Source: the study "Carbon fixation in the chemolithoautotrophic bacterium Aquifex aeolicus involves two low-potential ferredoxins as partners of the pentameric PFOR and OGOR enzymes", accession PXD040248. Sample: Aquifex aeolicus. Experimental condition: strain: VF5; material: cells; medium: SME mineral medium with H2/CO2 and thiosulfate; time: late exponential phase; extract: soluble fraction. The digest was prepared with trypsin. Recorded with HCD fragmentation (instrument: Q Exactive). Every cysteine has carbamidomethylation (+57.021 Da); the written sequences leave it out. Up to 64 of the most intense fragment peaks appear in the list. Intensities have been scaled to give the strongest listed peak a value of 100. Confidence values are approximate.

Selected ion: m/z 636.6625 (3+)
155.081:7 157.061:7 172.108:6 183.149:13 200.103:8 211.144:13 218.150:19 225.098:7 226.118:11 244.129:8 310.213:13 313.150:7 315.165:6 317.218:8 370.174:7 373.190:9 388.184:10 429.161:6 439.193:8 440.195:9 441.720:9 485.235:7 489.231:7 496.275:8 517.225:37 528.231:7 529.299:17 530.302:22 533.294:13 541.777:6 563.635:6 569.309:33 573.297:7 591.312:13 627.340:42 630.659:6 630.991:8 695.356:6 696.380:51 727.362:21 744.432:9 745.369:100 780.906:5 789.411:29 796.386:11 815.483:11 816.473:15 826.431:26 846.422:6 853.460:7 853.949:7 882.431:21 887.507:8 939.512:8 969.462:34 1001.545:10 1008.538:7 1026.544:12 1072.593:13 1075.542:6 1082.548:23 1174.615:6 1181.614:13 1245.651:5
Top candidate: SDKGEPIVISHPDSEVAK
Estimated confidence: high
Chemical formula: C82H134N22O30
Theoretical neutral mass: 1906.9636 Da
Intensity explained: 71%
Bond coverage: 12 of 17
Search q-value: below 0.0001
Protein: Iron-sulfur cluster carrier protein (mrp, O66946)
Protein positions: 329-346
Taxon: Aquifex aeolicus
Residues the ladder does not order: S1-D2, P6-I7, P12-D13, S14-E15, A17-K18
Fragment assignments: internal PI-CO 183.149 | internal PI 211.144 | y2 218.150 | internal SH 225.098 | internal DK 244.129 | internal PIV 310.213 | b3-H2O 313.150 | internal KGE 315.165 | y3 317.218 | b4-H2O 370.174 | y7++ 373.190 | b4 388.184 | internal PDSE 429.161 | y8++ 441.720 | y9++ 485.235 | a5 489.231 | b5 517.225 | internal PDSEV 528.231 | y5 533.294 | y10++ 541.777 | y16+++ 569.309 | b11-H2O++ 573.297 | y11++ 591.312 | precursor-H2O+++ 630.659 | precursor-NH3+++ 630.991 | y13++ 696.380 | b7 727.362 | y7 745.369 | y15++ 789.411 | b15++ 796.386 | b8 826.431 | y16++ 853.460 | y8 882.431 | b9 939.512 | y9 969.462 | b10-H2O 1008.538 | b10 1026.544 | y10 1082.548 | y11 1181.614